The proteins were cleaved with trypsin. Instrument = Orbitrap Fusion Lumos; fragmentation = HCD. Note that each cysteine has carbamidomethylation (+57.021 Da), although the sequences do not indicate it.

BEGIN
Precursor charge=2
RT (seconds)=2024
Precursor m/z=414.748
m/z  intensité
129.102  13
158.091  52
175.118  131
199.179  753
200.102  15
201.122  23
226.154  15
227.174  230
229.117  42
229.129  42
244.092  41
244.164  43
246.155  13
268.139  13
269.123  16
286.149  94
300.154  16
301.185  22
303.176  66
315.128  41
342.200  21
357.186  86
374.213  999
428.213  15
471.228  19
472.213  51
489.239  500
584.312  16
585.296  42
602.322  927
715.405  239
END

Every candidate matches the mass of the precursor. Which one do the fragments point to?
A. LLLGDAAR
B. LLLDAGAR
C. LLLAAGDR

B = LLLDAGAR.

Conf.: high, 99%
Assignments: 158.091 is y1-NH3+, 175.118 is y1+, 199.179 is a2+, 200.102 is internal AGA, 201.122 is internal LD-CO, 227.174 is b2+, 229.117 is internal LD, 229.129 is y2-NH3+, 244.092 is internal DAG, 246.155 is y2+, 286.149 is y3-NH3+, 300.154 is internal LDA, 303.176 is y3+, 315.128 is internal DAGA, 342.200 is internal LLD, 357.186 is y4-NH3+, 374.213 is y4+, 471.228 is y5-H2O+, 472.213 is y5-NH3+, 489.239 is y5+, 584.312 is y6-H2O+, 585.296 is y6-NH3+, 602.322 is y6+, 715.405 is y7+